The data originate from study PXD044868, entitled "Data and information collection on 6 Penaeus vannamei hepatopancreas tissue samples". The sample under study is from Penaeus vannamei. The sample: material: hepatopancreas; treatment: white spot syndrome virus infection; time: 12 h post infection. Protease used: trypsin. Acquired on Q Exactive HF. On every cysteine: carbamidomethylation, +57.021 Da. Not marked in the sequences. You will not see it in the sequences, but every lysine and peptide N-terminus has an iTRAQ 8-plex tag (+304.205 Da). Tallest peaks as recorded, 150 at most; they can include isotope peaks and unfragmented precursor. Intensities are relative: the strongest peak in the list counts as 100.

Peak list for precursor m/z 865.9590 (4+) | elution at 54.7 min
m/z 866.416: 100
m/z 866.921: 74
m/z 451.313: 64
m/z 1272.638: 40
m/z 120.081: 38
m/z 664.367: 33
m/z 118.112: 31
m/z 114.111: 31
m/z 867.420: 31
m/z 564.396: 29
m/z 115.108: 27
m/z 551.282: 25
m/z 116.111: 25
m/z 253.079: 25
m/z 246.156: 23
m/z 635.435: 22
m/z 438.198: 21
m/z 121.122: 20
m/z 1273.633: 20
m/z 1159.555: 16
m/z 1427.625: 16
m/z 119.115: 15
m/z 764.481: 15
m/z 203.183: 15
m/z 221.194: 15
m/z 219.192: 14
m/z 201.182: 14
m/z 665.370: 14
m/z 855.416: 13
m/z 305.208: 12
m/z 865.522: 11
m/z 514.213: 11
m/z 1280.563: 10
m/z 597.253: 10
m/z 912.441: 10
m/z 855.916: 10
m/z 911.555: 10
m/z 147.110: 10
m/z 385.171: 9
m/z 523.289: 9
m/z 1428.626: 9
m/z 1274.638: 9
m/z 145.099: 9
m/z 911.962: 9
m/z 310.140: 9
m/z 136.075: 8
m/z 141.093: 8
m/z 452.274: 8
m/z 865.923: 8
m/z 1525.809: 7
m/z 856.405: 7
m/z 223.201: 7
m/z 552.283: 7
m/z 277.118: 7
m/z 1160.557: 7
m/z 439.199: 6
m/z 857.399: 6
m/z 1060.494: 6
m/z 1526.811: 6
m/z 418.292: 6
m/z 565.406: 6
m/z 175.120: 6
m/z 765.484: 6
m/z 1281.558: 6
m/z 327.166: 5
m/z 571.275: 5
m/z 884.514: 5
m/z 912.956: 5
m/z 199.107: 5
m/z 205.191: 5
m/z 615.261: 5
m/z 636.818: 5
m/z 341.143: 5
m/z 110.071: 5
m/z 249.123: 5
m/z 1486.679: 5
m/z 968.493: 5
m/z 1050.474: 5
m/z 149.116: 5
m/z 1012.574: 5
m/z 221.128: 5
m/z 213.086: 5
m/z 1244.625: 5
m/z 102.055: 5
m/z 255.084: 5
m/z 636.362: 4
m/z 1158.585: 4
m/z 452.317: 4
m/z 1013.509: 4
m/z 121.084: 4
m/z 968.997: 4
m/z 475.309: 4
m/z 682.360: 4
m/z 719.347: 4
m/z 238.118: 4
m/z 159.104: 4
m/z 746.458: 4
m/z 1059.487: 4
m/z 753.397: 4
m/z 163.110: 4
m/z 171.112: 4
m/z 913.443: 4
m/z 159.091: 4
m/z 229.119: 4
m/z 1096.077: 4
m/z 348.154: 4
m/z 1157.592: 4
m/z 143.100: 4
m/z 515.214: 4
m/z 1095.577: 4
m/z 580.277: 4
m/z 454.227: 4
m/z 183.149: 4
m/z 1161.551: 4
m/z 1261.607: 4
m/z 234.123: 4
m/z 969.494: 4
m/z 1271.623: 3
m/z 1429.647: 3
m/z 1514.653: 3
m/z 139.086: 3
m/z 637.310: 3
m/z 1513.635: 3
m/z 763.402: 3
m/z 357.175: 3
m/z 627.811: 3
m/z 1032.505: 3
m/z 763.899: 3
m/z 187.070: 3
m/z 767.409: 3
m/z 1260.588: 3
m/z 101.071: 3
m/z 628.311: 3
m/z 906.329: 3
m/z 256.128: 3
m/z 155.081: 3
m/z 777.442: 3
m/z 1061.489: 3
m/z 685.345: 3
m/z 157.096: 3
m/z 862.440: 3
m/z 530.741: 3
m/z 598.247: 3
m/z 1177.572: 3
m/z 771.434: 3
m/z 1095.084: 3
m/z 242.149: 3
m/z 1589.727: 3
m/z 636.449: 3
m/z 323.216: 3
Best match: DTGN[Deamidated]YGFVLPPDQIIPTGEETFEALK
Chance of being right: 55%
Alternative assignments: anything else (prob. 45%)
Precursor neutral mass: 3459.807 Da
Annotated peaks:
* 101.07 = imm(Q)
* 102.06 = imm(E)
* 114.11 = reporter
* 115.11 = reporter
* 116.11 = reporter
* 118.11 = reporter
* 119.12 = reporter
* 121.12 = reporter
* 136.08 = imm(Y)
* 238.12 = int. PTG-H2O
* 256.13 = int. PTG
* 310.14 = int. PPD
* 341.14 = int. PDQ
* 348.15 = int. FEA
* 357.18 = int. DQI
* 385.17 = int. PTGE
* 438.20 = int. PPDQ
* 439.20 = int. PPDQ M+1
* 451.31 = y1
* 452.32 = y1 M+1
* 454.23 = int. PDQI
* 514.21 = int. PTGEE
* 515.21 = int. PTGEE M+1
* 551.28 = int. PPDQI
* 552.28 = int. PPDQI M+1
* 564.40 = y2
* 615.26 = int. PTGEET
* 635.44 = y3
* 664.37 = y9++
* 746.46 = y4-H2O
* 763.40 = y11++
* 763.90 = y11++ M+1
* 764.48 = y4
* 765.48 = y4 M+1
* 856.41 = b5
* 911.56 = y5
* 1060.49 = b7
* 1061.49 = b7 M+1
* 1095.08 = y17++
* 1095.58 = y17++ M+1
* 1096.08 = y17++ M+2
* 1159.56 = b8
* 1160.56 = b8 M+1
* 1161.55 = b8 M+2
* 1272.64 = b9
* 1273.63 = b9 M+1
* 1274.64 = b9 M+2
* 1525.81 = y11
* 1526.81 = y11 M+1